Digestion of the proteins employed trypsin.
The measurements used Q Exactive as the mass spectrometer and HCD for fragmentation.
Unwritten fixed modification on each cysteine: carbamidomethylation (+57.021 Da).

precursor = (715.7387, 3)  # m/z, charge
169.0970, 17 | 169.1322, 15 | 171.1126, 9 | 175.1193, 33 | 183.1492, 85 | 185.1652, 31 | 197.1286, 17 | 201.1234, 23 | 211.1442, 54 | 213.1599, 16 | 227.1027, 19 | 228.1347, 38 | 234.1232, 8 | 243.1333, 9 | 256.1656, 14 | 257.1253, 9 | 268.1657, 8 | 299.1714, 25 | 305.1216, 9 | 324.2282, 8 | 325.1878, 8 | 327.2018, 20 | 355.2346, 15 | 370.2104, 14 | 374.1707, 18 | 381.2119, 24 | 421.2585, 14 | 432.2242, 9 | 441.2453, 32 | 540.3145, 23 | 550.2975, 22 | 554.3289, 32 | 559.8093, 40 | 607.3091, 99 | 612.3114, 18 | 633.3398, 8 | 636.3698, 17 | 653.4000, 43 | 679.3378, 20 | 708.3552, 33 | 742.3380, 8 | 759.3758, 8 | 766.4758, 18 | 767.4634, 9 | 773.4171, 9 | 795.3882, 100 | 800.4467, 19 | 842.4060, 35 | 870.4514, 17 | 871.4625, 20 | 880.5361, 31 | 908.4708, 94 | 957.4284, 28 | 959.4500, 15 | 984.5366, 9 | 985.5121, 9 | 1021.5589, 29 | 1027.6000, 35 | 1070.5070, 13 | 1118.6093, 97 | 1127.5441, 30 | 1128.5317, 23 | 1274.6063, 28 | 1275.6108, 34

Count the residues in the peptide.
20 amino acid residues.

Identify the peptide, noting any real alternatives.
IGQAALVINFPILSTPEFSK [confident]

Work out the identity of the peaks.
381.2119: y3; 607.3091: y5; 708.3552: y6; 795.3882: y7; 908.4708: y8; 1021.5589: y9; 1118.6093: y10; 559.8093: y10++; 633.3398: y11++; 171.1126: b2; 299.1714: b3; 370.2104: b4; 441.2453: b5; 554.3289: b6; 653.4000: b7; 766.4758: b8; 880.5361: b9; 1027.6000: b10; 636.3698: b7-NH3; 183.1492: internal PI-CO; 185.1652: internal LV-CO; 201.1234: internal LS; 211.1442: internal PI; 213.1599: internal LV; 227.1027: internal PE; 228.1347: internal IN; 256.1656: internal AAL; 257.1253: internal GQA; 324.2282: internal PIL; 327.2018: internal VIN; 355.2346: internal AALV; 374.1707: internal PEF

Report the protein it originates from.
NTF2 domain-containing protein (PSYICH_LOCUS7055, A0A9P0G897), residues 1306 to 1325.